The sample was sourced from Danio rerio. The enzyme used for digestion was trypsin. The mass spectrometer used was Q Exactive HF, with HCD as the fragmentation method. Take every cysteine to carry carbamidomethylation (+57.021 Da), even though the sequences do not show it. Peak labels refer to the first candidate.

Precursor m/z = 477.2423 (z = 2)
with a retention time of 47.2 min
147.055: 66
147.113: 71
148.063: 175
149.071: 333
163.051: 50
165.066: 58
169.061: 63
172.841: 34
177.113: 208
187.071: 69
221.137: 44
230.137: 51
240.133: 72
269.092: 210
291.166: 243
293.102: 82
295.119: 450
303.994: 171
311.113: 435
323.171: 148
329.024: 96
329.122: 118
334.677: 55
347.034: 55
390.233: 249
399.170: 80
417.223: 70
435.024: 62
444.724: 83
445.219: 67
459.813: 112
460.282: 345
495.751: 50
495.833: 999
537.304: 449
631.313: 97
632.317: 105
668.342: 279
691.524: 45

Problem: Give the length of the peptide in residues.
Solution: It has 9 residues.

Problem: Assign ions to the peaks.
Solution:
147.113 y(1) +K
291.166 y(3) +GS
390.233 y(4) +V
537.304 y(5) +F
668.342 y(6) +M
334.677 y(6) 2+
187.071 b(2) +EG
169.061 b(2)-H2O
399.170 b(4)-H2O

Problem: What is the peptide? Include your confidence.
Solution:
1. EGVMFVGSK 99%

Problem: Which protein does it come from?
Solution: Beta-synuclein (sncb, Q7SX92), residues 35 to 43.

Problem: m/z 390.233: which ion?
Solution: Ion: y(4). m/z: 390.233. Corresponds to the last 4 residues (VGSK), charge 1+.

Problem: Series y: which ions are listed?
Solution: y1, y3, y4, y5 and y6.